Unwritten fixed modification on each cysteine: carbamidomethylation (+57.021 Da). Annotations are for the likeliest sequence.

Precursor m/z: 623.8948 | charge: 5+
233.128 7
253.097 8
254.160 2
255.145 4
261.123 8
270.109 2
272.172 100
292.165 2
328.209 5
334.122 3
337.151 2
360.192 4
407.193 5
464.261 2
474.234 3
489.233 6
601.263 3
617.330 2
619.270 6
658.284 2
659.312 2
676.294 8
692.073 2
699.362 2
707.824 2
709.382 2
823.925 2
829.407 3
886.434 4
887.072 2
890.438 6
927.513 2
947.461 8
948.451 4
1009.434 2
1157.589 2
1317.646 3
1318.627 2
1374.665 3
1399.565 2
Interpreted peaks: none made
Interpretation: unknown

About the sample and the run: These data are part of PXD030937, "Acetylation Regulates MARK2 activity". Taxonomy: Homo sapiens. The study tests whether the acetyltransferase CBP acetylates the tau kinase MARK2 and how this changes MARK2 phosphorylation. Catalytically inactive MARK2 (K82R) was expressed in 293A cells alone or together with wild-type CBP, immunopurified, gel-excised and mapped for acetylation and phosphorylation sites by LC-MS/MS. The sample: strain: 293A; material: immunopurified MARK2 gel band from transfected cells; genotype: MARK2-K82R (kinase inactive) overexpression. Proteins were cut into peptides with trypsin. For these measurements the instrument was Q Exactive HF and fragmentation was done by HCD.